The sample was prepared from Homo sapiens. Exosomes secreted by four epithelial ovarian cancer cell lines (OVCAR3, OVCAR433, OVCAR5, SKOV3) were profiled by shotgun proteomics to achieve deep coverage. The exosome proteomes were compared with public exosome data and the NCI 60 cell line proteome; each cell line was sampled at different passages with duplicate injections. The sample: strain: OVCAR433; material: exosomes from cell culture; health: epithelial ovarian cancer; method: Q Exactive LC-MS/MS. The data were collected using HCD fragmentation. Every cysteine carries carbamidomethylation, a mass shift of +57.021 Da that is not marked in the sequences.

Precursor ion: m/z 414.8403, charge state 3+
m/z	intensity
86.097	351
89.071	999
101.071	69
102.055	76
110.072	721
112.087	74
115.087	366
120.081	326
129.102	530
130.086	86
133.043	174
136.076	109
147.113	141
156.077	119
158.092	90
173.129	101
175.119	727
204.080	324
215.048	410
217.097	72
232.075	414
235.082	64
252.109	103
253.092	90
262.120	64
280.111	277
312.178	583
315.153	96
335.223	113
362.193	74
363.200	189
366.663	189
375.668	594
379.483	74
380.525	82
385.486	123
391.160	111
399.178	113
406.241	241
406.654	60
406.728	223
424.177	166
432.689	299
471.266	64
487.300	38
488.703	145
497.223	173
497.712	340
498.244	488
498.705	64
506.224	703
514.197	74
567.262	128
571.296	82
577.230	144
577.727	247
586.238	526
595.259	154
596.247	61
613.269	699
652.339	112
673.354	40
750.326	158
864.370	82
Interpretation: ACFNHN[Deamidated]GEHR (prob. 0.99)
Formula: C50H71N19O17S | Share of listed intensity explained: 61% | Bond coverage: 8 of 9 | Residues the ladder does not order: G7-E8
Fragment matches:
- y_1, 175.119
- y_2, 312.178
- y_4, 498.244
- y_5, 613.269
- y_6, 750.326
- y_6^2+, 375.668
- y_7, 864.370
- y_7^2+, 432.689
- y_8^2+, 506.224
- y_9^2+, 586.238
- y_9^3+, 391.160
- b_2, 232.075
- y_1-NH3, 158.092
- y_5-H2O, 595.259
- y_5-NH3, 596.247
- y_6-H2O^2+, 366.663
- y_7-NH3^2+, 424.177
- y_8-H2O^2+, 497.223
- y_8-NH3^2+, 497.712
- y_9-H2O^2+, 577.230
- y_9-NH3^2+, 577.727
- a_2, 204.080
- int NH, 252.109
- int HN[Deamidated], 253.092
- int FN, 262.120
- int FNH, 399.178
- imm(E), 102.055
- imm(H), 110.072
- imm(R-NH3), 112.087
- imm(F), 120.081
- imm(C(cam)), 133.043